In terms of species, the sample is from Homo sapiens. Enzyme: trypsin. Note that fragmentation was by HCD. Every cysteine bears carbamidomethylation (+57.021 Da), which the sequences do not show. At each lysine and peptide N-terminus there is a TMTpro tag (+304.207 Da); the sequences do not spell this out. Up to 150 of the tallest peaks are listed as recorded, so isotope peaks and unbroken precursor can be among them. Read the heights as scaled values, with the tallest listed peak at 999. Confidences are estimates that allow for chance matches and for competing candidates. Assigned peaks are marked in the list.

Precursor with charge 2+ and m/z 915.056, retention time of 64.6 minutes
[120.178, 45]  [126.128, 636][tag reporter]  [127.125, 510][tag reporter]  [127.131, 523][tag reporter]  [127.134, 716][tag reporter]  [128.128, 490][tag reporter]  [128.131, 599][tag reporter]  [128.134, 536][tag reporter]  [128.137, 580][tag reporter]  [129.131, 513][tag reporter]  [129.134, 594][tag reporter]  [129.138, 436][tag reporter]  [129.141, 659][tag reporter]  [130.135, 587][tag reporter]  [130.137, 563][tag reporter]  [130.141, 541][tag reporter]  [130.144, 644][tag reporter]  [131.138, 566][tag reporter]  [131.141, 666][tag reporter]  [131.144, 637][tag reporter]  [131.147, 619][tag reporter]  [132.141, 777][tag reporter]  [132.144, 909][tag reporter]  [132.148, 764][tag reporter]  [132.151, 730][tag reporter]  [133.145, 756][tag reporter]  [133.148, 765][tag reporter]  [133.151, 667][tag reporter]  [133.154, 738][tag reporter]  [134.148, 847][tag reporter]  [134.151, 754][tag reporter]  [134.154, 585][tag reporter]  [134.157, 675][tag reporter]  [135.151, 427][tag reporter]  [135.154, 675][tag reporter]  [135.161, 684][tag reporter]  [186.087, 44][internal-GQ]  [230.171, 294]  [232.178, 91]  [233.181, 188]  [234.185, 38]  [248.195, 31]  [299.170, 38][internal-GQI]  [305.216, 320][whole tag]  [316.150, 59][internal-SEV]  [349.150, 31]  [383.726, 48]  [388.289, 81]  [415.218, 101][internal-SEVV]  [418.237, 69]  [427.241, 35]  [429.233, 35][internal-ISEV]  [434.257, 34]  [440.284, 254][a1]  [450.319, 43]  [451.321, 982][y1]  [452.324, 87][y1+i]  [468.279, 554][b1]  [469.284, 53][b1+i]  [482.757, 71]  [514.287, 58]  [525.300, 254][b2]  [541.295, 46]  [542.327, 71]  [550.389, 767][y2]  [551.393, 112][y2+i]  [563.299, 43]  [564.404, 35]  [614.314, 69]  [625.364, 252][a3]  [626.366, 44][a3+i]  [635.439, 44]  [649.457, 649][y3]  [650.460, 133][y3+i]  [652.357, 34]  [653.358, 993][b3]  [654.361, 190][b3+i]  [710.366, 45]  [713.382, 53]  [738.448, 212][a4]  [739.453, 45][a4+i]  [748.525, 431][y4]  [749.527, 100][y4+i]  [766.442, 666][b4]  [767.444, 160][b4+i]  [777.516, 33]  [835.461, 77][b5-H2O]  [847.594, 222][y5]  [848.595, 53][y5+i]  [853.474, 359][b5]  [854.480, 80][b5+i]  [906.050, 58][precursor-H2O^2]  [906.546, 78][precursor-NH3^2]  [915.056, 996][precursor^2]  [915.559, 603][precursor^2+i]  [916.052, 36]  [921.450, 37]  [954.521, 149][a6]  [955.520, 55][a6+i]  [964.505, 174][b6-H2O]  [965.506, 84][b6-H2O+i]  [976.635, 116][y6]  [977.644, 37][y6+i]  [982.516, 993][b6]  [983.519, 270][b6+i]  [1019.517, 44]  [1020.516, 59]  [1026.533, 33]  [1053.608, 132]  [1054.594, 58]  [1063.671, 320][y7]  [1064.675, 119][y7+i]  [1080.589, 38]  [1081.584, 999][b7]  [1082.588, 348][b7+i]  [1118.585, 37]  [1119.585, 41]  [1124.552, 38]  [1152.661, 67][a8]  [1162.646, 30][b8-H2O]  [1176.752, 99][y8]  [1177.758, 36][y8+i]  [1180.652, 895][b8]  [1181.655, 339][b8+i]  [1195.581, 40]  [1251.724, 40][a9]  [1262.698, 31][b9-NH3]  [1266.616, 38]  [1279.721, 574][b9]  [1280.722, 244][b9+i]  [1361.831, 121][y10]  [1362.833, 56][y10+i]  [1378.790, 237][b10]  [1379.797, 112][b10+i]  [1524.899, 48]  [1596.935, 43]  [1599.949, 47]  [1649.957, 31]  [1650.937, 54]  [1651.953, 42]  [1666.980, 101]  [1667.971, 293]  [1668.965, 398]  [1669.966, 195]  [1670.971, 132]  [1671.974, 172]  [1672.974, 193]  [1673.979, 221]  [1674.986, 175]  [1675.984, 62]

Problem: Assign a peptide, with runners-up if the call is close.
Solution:
1) YGQISEVVVVK | 99%